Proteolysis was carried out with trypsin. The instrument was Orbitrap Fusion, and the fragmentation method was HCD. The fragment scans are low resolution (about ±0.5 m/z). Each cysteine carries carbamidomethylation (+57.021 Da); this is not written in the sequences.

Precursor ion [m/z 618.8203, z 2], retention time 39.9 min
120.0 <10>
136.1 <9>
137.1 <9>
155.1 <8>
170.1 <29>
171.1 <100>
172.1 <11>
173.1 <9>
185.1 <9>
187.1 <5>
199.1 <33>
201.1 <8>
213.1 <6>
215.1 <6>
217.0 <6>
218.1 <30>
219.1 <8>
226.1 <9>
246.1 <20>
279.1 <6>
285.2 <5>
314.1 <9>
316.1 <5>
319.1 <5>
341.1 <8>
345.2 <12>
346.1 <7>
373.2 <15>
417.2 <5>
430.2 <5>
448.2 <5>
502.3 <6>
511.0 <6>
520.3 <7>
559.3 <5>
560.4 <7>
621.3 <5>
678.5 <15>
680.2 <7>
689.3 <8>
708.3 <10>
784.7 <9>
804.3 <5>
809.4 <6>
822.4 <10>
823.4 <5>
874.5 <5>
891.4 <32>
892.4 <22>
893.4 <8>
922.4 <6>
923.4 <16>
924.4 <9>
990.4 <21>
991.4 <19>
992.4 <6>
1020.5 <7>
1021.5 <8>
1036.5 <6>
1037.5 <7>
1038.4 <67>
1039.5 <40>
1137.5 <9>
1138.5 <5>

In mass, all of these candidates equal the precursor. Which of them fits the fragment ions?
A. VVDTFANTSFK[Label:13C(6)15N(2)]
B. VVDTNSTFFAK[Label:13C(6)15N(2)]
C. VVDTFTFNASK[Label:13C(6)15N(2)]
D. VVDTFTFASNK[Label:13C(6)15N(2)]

Option B. Series b and y, matched ions: 8 for A, 12 for B, 9 for C and 8 for D.

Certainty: secure, 99%
Peak assignments:
ion	m/z
y1 +K[Label:13C(6)15N(2)]	155.1
y2 +A	226.1
y3 +F	373.2
y4 +F	520.3
y5 +T	621.3
y6 +S	708.3
y7 +N	822.4
y8 +T	923.4
y9 +D	1038.4
y10 +V	1137.5
b2 +VV	199.1
b3 +D	314.1
y4-H2O	502.3
y7-H2O	804.3
y9-H2O	1020.5
y9-NH3	1021.5
a2	171.1
a7	689.3
imm. F	120.0
y7 isotope	823.4
y8 isotope	924.4
y9 isotope	1039.5
y10 isotope	1138.5